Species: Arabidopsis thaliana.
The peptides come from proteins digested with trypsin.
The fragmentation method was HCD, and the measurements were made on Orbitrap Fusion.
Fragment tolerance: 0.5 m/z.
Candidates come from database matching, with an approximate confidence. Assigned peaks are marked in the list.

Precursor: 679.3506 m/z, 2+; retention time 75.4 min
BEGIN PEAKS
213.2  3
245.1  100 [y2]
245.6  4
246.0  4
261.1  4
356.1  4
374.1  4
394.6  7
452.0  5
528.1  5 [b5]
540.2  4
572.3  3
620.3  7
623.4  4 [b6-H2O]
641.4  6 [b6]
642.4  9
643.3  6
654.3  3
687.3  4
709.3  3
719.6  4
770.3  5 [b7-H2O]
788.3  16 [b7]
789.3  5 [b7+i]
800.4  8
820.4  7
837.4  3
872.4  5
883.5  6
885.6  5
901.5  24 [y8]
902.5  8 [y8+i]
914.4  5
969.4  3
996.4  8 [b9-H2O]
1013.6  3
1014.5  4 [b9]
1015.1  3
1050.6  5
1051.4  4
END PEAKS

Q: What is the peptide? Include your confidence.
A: {"TPEEALM(+15.99)ILVPE": 0.99}

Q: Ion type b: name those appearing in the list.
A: b5, b6, b7 and b9.

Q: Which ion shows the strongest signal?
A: m/z 245.1 is identified as y2, representing the last 2 residues (PE), charge 1+.

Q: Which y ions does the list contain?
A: y2 and y8.